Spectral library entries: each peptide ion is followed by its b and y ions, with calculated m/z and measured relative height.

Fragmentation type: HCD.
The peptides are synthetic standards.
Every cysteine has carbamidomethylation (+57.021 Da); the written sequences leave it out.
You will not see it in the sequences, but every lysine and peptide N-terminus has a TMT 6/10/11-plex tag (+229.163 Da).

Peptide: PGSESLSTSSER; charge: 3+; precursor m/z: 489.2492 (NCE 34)
175.119|100 y1; 304.162|5 y2; 390.198|5 y7^2; 391.194|13 y3; 471.276|11 b3; 478.226|37 y4; 579.273|40 y5; 600.319|12 b4;
666.305|80 y6; 687.351|12 b5; 779.389|15 y7; 800.435|7 b6; 866.421|4 y8; 1139.517|3 y11

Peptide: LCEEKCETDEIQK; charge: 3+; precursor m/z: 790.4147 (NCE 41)
343.254|38 b1; 376.276|60 y1; 503.285|17 b2; 504.334|48 y2; 559.818|11 b5^2; 617.418|30 y3; 632.328|20 b3; 639.833|6 b6^2;
704.354|18 b7^2; 746.461|42 y4; 761.370|28 b4; 804.937|9 y9^2; 812.392|100 b9^2; 861.488|14 y5; 869.458|5 y10^2; 876.913|52 b10^2;
933.455|20 b11^2; 962.536|23 y6; 997.484|9 b12^2; 1013.995|17 y12^2; 1091.578|15 y7; 1251.609|15 y8; 1623.776|5 b9

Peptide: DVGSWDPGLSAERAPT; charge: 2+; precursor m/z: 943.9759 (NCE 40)
217.118|12 y2; 345.197|58 b1; 444.266|24 b2; 501.287|13 b3; 573.299|2 y5; 588.319|19 b4; 644.336|2 y6; 731.368|3 y7;
774.398|7 b5; 800.402|4 b13^2; 844.452|1 y8; 889.425|67 b6; 901.474|2 y9; 998.527|100 y10; 1043.500|7 b8; 1113.553|1 y11;
1156.584|2 b9; 1443.686|2 y14; 1542.755|2 y15

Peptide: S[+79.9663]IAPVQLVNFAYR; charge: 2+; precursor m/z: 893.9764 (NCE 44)
175.119|100 y1; 338.182|22 y2; 397.169|63 b1; 409.219|22 y3; 556.288|26 y4; 581.290|52 b3; 670.331|17 y5; 769.399|22 y6;
777.411|13 b5; 882.483|19 y7; 905.469|14 b6; 1010.542|16 y8; 1018.554|3 b7; 1109.610|10 y9; 1206.663|52 y10; 1277.700|23 y11;
1390.784|12 y12

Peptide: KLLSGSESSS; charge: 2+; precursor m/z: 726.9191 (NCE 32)
106.050|2 y1; 193.082|10 y2; 280.114|3 y3; 409.157|2 y4; 479.328|14 b5^2; 522.845|29 b6^2; 587.366|100 b7^2; 630.882|83 b8^2;
640.242|2 y7; 674.398|37 b9^2; 700.512|9 b2; 813.596|9 b3; 866.410|1 y9; 900.628|4 b4; 957.650|4 b5; 1044.682|5 b6;
1173.724|6 b7; 1260.756|2 b8

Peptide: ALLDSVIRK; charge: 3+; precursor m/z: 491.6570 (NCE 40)
266.692|2 y2^2; 301.207|36 b1; 323.234|3 y3^2; 372.768|3 y4^2; 376.276|48 y1; 414.291|43 b2; 416.284|100 y5^2; 473.798|4 y6^2;
527.375|27 b3; 530.340|7 y7^2; 532.377|3 y2; 549.348|6 b8^2; 586.882|12 y8^2; 642.402|96 b4; 729.434|49 b5; 828.503|16 b6;
831.561|6 y5; 941.587|6 b7; 946.588|7 y6; 1059.672|4 y7; 1172.756|1 y8

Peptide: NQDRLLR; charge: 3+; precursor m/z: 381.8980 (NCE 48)
175.119|100 y1; 279.198|9 y4^2; 288.203|38 y2; 344.213|33 b1; 372.204|11 b4^2; 401.287|27 y3; 472.272|8 b2; 587.299|16 b3

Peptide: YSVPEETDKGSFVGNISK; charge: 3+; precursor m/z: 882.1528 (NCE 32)
376.276|29 y1; 393.234|29 b1; 463.308|29 y2; 480.266|57 b2; 579.334|71 b3; 747.456|43 y5; 747.956|100 y10^2; 846.525|14 y6;
855.993|14 y12^2; 899.967|29 b12^2; 920.514|14 y13^2; 949.501|29 b13^2; 1033.562|100 y15^2; 1035.033|29 b15^2; 1035.520|14 b7; 1126.612|29 y17^2;
1137.646|14 y9; 1150.547|43 b8

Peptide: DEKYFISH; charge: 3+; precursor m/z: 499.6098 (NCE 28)
156.077|99 y1; 243.109|41 y2; 345.197|5 b1; 356.193|4 y3; 416.252|9 b3^2; 474.240|2 b2; 497.784|35 b4^2; 571.318|100 b5^2;
627.860|83 b6^2; 671.376|97 b7^2; 1141.629|3 b5

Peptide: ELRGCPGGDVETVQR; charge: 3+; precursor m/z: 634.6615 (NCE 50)
175.119|66 y1; 303.178|12 y2; 314.703|10 b3^2; 343.213|5 b4^2; 359.213|57 b1; 402.246|8 y3; 423.229|7 b5^2; 472.297|24 b2;
500.266|5 b7^2; 503.294|20 y4; 528.777|6 b8^2; 586.290|100 b9^2; 628.398|2 b3; 632.336|9 y5; 635.824|4 b10^2; 685.419|8 b4;
700.346|4 b11^2; 731.405|21 y6; 846.432|3 y7; 903.453|4 y8; 960.474|10 y9; 1056.546|1 b8; 1057.527|9 y10; 1171.573|11 b9;
1217.558|2 y11; 1274.579|2 y12

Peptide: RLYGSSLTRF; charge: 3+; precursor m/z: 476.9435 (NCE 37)
166.086|23 y1; 193.639|51 b1^2; 212.121|2 y3^2; 250.181|5 b2^2; 268.663|5 y4^2; 322.187|11 y2; 331.713|5 b3^2; 360.224|7 b4^2;
386.271|12 b1; 403.740|16 b5^2; 423.235|65 y3; 447.256|100 b6^2; 499.355|4 b2; 503.798|56 b7^2; 536.319|53 y4; 554.322|42 b8^2;
623.351|63 y5; 710.383|39 y6; 767.405|72 y7; 806.472|5 b5; 893.504|21 b6; 930.468|18 y8; 1006.588|5 b7; 1043.552|11 y9